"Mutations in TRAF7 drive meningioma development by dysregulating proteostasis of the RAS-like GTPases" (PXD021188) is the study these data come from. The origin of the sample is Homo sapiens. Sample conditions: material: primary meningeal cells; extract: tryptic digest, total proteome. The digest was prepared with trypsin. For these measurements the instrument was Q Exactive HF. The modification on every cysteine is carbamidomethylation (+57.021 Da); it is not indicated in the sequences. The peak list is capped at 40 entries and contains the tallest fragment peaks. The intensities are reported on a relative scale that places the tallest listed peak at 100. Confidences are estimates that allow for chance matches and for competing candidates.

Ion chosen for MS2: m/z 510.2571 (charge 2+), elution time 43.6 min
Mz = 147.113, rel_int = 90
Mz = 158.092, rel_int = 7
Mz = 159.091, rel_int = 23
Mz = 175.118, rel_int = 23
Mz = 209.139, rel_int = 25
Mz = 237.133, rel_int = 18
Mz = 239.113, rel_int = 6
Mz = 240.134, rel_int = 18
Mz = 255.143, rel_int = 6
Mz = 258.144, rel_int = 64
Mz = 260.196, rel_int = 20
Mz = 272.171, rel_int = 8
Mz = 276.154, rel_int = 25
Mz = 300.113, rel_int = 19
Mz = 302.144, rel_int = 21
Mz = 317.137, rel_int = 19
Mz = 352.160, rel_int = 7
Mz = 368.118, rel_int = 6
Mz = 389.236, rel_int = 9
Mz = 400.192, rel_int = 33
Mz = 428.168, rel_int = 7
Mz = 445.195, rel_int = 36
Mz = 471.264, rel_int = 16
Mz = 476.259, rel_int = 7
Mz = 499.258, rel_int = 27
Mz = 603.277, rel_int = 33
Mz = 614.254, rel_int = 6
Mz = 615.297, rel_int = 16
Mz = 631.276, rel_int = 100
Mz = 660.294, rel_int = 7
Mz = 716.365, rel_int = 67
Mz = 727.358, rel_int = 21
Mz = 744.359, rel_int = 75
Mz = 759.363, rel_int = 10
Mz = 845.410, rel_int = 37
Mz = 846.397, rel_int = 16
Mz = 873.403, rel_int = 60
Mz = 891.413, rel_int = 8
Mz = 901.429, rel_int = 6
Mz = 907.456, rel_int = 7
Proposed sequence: CRQWLEK
How sure: secure
Modified residues: only the fixed ones
Calculated mass: 1018.5018 Da
Precursor mass error: -2.1 ppm
Protein: Density-regulated protein (DENR, O43583)
Measured neutral mass: 1018.500 Da
Matched peaks:
m/z 147.113: y1
m/z 159.091: imm. W
m/z 258.144: y2-H2O
m/z 276.154: y2
m/z 300.113: b2-NH3
m/z 317.137: b2
m/z 389.236: y3
m/z 428.168: b3-NH3
m/z 445.195: b3
m/z 603.277: a4
m/z 614.254: b4-NH3
m/z 631.276: b4
m/z 716.365: a5
m/z 744.359: b5
m/z 845.410: a6
m/z 873.403: b6